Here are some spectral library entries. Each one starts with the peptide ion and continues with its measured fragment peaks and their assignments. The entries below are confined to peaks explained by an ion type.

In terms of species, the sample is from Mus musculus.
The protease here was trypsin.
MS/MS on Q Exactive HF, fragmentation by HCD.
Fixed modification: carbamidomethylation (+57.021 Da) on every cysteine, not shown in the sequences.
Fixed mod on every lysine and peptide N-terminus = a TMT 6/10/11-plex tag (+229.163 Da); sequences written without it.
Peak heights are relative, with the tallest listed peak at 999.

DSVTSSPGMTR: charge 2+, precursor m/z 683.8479
104.053 | 109 imm M
112.087 | 119 imm R-NH3
155.081 | 168 PG internal
158.092 | 206 y1-NH3
175.119 | 999 y1
185.092 | 53 SP internal
230.170 | 650 tag ion
233.095 | 45 MT internal
242.114 | 49 SPG internal
259.140 | 163 y2-NH3
276.167 | 56 y2
286.122 | 157 PGM internal
345.197 | 415 b1
387.169 | 82 PGMT internal
390.181 | 65 y3-NH3
404.234 | 202 a2
407.206 | 53 y3
432.229 | 437 b2
503.303 | 217 a3
531.297 | 329 b3
544.255 | 364 y5-NH3
561.282 | 300 y5
631.287 | 65 y6-NH3
632.346 | 239 b4
648.313 | 122 y6
674.840 | 121 p-H2O++
691.384 | 74 a5
701.367 | 187 b5-H2O
719.377 | 262 b5
735.346 | 133 y7
778.413 | 163 a6
788.399 | 276 b6-H2O
806.411 | 414 b6
836.392 | 195 y8
935.460 | 117 y9
960.482 | 411 b8
1022.493 | 729 y10
1091.523 | 89 b9
Estimated probability: 99%